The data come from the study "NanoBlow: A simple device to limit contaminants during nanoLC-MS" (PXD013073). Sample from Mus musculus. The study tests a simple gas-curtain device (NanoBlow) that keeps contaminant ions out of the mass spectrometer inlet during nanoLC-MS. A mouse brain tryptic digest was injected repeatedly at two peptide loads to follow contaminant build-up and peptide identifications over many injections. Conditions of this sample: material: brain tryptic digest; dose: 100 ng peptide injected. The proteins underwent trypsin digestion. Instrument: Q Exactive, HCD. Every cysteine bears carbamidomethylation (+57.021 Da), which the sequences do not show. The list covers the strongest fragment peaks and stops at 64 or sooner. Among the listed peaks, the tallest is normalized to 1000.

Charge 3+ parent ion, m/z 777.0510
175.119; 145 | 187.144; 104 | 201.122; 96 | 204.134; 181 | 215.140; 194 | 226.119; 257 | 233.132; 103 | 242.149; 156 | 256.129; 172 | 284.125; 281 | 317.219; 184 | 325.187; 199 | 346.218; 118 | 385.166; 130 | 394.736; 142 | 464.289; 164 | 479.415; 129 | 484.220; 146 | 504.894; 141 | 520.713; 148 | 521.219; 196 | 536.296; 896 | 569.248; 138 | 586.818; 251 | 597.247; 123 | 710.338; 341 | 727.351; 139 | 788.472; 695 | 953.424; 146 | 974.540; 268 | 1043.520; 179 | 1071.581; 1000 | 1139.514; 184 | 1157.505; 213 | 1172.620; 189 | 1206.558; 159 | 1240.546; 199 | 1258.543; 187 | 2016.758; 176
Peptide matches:
#1 IEGCHICTSVTPGEPQVFLGK: 90%
Mods: only the fixed ones
Formula: C101H161N27O32S2
Precursor error: +3.0 ppm
Explained intensity: 76%
Bonds covered: 9 of 20
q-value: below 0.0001
Precursor neutral mass: 2328.131 Da
Order not fixed by the main ion series: I1-H5, C7-V10, G13-E14, P15-V17, G20-K21
Assignments:
175.119; 145 (?) | 187.144; 104 (?) | 201.122; 96 (int(VT)) | 204.134; 181 (y2) | 215.140; 194 (a2) | 226.119; 257 (int(PQ)) | 233.132; 103 (?) | 242.149; 156 (?) | 256.129; 172 (int(TPG)) | 284.125; 281 (int(PGE)) | 317.219; 184 (y3) | 325.187; 199 (int(PQV)) | 346.218; 118 (?) | 385.166; 130 (?) | 394.736; 142 (y7^2+) | 464.289; 164 (y4) | 479.415; 129 (?) | 484.220; 146 (?) | 504.894; 141 (?) | 520.713; 148 (b9-18^2+) | 521.219; 196 (?) | 536.296; 896 (y10^2+) | 569.248; 138 (a5) | 586.818; 251 (y11^2+) | 597.247; 123 (b5) | 710.338; 341 (b6) | 727.351; 139 (?) | 788.472; 695 (y7) | 953.424; 146 (?) | 974.540; 268 (y9) | 1043.520; 179 (?) | 1071.581; 1000 (y10) | 1139.514; 184 (b10-18) | 1157.505; 213 (b10) | 1172.620; 189 (y11) | 1206.558; 159 (?) | 1240.546; 199 (b11-18) | 1258.543; 187 (b11) | 2016.758; 176 (?)